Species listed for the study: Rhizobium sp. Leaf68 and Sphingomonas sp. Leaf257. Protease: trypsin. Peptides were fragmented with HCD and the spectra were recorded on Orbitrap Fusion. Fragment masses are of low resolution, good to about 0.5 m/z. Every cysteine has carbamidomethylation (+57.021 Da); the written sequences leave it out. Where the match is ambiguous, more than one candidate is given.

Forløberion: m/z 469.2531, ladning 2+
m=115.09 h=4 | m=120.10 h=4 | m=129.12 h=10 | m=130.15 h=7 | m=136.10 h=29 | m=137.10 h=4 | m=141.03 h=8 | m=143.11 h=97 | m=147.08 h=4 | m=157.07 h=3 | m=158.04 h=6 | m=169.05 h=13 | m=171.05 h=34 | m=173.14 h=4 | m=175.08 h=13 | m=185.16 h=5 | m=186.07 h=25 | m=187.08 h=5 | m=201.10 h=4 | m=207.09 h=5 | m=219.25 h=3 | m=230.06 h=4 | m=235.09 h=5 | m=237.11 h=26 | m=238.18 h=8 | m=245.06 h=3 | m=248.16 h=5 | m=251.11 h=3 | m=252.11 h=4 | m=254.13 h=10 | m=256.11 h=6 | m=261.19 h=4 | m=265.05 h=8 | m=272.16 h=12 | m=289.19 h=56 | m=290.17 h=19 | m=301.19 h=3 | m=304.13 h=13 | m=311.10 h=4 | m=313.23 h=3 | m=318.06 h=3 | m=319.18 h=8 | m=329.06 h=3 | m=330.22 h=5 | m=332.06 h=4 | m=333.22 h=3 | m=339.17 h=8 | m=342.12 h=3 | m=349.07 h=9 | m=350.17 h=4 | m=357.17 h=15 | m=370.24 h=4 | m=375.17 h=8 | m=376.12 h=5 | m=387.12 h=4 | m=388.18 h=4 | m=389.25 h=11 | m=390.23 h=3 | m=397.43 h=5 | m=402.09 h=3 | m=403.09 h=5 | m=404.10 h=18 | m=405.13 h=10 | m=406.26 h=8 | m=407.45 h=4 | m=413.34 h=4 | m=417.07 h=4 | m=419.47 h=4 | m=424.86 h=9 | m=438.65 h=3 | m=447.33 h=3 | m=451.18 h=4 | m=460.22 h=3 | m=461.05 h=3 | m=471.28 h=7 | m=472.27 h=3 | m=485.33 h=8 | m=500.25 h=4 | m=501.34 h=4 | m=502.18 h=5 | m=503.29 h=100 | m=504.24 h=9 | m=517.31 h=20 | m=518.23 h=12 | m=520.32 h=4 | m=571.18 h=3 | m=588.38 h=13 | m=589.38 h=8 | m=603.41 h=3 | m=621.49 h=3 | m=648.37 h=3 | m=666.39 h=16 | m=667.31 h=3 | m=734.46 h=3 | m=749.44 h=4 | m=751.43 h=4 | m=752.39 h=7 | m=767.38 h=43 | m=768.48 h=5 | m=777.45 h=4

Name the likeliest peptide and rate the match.
AVTYPSATK (99%)

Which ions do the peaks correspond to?
129.12 -> y1-H2O, 136.10 -> imm. Y, 143.11 -> a2, 147.08 -> y1, 171.05 -> b2, 248.16 -> y2, 254.13 -> b3-H2O, 272.16 -> b3, 301.19 -> y3-H2O, 319.18 -> y3, 388.18 -> y4-H2O, 406.26 -> y4, 503.29 -> y5, 504.24 -> y5 iso1, 648.37 -> y6-H2O, 666.39 -> y6, 667.31 -> y6 iso1, 767.38 -> y7, 768.48 -> y7 iso1